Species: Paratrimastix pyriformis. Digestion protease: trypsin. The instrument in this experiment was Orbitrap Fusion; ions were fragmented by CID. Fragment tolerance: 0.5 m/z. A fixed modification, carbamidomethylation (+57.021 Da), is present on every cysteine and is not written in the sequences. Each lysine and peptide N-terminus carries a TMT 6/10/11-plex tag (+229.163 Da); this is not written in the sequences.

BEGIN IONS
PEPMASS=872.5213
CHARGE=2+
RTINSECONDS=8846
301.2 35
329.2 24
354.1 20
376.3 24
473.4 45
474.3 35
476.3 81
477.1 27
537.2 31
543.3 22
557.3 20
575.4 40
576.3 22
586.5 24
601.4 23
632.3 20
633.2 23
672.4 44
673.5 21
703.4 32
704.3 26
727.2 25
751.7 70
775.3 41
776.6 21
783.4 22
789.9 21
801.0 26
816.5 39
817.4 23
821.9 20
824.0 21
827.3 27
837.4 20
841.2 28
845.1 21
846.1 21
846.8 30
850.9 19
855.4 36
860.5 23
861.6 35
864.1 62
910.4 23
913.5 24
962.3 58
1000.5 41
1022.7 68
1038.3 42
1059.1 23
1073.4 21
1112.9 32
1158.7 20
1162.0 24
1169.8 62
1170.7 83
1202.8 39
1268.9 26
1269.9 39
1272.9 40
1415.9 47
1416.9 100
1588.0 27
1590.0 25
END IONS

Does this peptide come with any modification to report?
Negative.

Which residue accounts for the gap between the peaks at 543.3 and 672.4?
The residue matching the gap of 129.1 is glutamate (E), residue mass 129.0.

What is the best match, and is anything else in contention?
VFVGALQQEIAALR 0.99

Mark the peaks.
- b2, 476.3
- y11, 1169.8
- y13, 1415.9
- y6, 672.4
- b3, 575.4
- b6, 816.5
- a1, 301.2
- b5, 703.4
- b2 M+1, 477.1
- b1, 329.2
- b6 M+1, 817.4
- y8-H2O, 910.4
- y5, 543.3
- y7-NH3, 783.4
- y6 M+1, 673.5
- b4, 632.3
- b3-H2O, 557.3

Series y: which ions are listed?
y5, y6, y11 and y13.

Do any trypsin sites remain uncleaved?
Zero.